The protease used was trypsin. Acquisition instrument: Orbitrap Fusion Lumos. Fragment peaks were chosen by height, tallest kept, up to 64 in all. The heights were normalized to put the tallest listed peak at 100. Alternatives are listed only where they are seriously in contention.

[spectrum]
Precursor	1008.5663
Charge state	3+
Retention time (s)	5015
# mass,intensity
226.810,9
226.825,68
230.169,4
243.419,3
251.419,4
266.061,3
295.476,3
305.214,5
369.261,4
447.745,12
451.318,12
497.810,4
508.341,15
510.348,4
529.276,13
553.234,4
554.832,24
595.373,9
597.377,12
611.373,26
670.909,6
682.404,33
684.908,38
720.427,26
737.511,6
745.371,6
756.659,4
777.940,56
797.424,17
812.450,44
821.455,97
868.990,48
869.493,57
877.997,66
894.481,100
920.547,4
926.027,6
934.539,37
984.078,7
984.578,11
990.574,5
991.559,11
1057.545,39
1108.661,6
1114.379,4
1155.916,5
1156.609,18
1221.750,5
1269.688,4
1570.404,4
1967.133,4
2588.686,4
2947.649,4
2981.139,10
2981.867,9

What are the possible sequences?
{"[TMTpro]-K[TMTpro]AGENIFADSLLVYPDSSGK[TMTpro]": "99%"}

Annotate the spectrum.
305.214 -> intact tag, 369.261 -> b1++, 447.745 -> y6++, 451.318 -> y1+, 497.810 -> b4++, 508.341 -> y2+, 529.276 -> y7++, 554.832 -> b5++, 595.373 -> y3+, 611.373 -> b6++, 682.404 -> y4+, 684.908 -> b7++, 720.427 -> b8++, 737.511 -> b1+, 777.940 -> b9++, 797.424 -> y5+, 812.450 -> b10-H2O++, 821.455 -> b10++, 868.990 -> b11-H2O++, 869.493 -> b11-H2O++ iso1, 877.997 -> b11++, 894.481 -> y6+, 926.027 -> b12-NH3++, 934.539 -> b12++, 984.078 -> b13++, 984.578 -> b13++ iso1, 1057.545 -> y7+, 1108.661 -> b5+, 1156.609 -> y8+, 1221.750 -> b6+, 1269.688 -> y9+, 1967.133 -> b13+

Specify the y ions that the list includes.
y1, y2, y3, y4, y5, y6, y7, y8 and y9.

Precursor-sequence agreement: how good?
The theoretical m/z is 1008.5672, which gives an error of -0.9 ppm.

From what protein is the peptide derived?
Uncharacterized protein (Bd3529, Q6MHL2), residues 23 to 42.